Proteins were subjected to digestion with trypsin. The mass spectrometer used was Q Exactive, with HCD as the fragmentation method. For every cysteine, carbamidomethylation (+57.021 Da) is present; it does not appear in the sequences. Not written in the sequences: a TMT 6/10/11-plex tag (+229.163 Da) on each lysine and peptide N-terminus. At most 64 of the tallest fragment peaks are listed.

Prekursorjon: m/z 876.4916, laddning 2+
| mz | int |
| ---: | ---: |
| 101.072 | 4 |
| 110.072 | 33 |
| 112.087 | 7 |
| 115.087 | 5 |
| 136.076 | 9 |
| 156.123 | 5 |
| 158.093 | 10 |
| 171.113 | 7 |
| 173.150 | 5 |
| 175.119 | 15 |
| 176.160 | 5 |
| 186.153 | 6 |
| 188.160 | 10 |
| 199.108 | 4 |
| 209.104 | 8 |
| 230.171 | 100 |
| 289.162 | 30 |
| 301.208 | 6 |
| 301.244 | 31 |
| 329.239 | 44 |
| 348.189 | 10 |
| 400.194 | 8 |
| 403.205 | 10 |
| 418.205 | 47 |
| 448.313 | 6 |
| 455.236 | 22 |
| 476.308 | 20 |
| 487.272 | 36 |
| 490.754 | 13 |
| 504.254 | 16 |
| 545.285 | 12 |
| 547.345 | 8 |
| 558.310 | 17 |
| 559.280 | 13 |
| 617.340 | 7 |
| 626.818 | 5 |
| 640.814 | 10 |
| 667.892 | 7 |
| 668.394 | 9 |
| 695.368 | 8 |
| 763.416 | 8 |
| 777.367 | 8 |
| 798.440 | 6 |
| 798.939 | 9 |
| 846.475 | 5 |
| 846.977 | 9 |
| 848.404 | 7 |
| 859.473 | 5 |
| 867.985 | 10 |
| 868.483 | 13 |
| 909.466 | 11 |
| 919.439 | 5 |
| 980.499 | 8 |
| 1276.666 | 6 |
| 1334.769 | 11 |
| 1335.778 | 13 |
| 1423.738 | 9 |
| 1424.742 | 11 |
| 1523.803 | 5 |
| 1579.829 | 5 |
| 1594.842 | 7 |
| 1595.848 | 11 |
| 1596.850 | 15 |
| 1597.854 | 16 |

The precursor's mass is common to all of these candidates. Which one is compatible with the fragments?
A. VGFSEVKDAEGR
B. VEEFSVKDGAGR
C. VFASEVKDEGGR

VFASEVKDEGGR, candidate C.

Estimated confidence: 0.99
Marked peaks: 175.119 = y1, 289.162 = y3, 418.205 = y4, 1276.666 = y10, 1423.738 = y11, 329.239 = b1, 476.308 = b2, 547.345 = b3, 763.416 = b5, 1334.769 = b8, 667.892 = b8^2, 158.093 = y1-17, 400.194 = y4-18, 301.244 = a1, 448.313 = a2, 112.087 = immonium R-17, 230.171 = cleaved tag, 668.394 = b8^2+i, 1335.778 = b8+i, 1424.742 = y11+i